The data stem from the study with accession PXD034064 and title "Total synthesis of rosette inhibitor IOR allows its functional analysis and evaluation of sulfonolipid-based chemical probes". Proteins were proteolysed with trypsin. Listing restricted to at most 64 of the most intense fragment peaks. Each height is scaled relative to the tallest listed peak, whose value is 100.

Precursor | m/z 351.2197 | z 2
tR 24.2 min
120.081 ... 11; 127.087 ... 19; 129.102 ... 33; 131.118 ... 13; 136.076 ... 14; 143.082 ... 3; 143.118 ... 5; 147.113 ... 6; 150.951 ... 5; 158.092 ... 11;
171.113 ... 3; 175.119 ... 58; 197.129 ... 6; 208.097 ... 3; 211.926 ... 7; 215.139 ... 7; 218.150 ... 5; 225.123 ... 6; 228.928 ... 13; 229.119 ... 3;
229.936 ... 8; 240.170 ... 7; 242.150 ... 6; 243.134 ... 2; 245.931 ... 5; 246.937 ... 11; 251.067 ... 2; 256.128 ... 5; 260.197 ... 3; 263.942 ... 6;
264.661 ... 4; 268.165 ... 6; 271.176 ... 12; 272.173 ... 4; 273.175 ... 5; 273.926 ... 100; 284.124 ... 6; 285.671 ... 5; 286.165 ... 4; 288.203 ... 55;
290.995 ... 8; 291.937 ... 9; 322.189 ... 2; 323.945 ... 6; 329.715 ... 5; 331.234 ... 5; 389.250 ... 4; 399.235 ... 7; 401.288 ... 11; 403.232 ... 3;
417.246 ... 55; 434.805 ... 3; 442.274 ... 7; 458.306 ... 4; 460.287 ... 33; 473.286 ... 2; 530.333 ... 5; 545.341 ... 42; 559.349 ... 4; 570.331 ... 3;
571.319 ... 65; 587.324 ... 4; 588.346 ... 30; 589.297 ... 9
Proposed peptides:
#1 AVAAK[+43.0058]AK (0.40)
#2 LASAAIR (0.10)
#3 other (0.50)
The fragments do not clearly separate these candidates.
Precursor neutral mass: 700.425 Da
Interpreted peaks for the first candidate: 460.287 is y4, 129.102 is y1-H2O, 442.274 is y4-H2O, 147.113 is y1, 242.150 is b3, 143.118 is a2, 218.150 is y2, 389.250 is y3, 171.113 is b2